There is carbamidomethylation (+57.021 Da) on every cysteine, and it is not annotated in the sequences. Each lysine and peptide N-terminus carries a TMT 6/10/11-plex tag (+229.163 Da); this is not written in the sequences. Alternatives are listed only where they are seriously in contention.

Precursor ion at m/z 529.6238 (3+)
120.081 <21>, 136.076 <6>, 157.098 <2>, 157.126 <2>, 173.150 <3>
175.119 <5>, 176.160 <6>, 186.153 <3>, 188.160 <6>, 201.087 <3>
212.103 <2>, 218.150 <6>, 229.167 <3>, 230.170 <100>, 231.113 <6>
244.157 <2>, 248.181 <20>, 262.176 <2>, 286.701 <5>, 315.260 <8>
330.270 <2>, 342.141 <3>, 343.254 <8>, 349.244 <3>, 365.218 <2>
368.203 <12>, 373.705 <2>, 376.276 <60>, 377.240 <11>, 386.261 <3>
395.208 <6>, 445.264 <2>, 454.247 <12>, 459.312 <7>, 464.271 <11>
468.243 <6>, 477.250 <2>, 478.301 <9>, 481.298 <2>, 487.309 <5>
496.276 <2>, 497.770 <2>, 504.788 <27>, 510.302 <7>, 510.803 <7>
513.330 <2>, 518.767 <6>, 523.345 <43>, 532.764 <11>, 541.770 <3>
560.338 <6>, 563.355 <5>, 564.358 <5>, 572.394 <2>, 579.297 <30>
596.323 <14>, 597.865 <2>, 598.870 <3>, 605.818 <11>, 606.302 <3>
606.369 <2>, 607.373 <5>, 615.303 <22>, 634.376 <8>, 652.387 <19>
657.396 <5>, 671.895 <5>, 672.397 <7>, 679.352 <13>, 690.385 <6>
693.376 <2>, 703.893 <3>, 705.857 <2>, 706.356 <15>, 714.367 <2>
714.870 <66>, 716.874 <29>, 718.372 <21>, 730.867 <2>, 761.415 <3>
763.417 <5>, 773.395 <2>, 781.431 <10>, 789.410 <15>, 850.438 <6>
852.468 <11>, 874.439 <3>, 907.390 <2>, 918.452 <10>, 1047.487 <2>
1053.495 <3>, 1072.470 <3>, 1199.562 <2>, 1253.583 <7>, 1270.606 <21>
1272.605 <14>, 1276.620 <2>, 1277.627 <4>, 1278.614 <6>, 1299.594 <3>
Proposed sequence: FSDRAEEFK
Certainty: near certain
Theoretical neutral mass: 1585.8506 Da
Mass error: -0.6 ppm
Intensity explained: 49%
Cleavages seen: 8 of 8
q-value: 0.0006
Neutral mass: 1585.850 Da
Peak assignments: y1 at 376.276; y2 at 523.345; y2(2+) at 262.176; y3 at 652.387; y4 at 781.431; y5 at 852.468; y6(2+) at 504.788; y8(2+) at 605.818; b1 at 377.240; b2 at 464.271; b3 at 579.297; b4(2+) at 368.203; b6(2+) at 468.243; b7(2+) at 532.764; b8(2+) at 606.302; y3-H2O at 634.376; y4-H2O at 763.417; y6-NH3(2+) at 496.276; b4-NH3 at 718.372; b5-NH3 at 789.410; b5-NH3(2+) at 395.208; b6-NH3 at 918.452; b7-NH3 at 1047.487; a1 at 349.244; imm F at 120.081; cleaved tag at 230.170

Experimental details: The specimen is from Homo sapiens. Recorded for this sample: material: lung tissue; clinical group: never-smoker lung adenocarcinoma without EGFR or ALK alteration; extract: tryptic peptides, high-pH reversed-phase fraction, global proteome; fraction: 14. Cleaved with trypsin. Spectra from Q Exactive, fragmentation method HCD.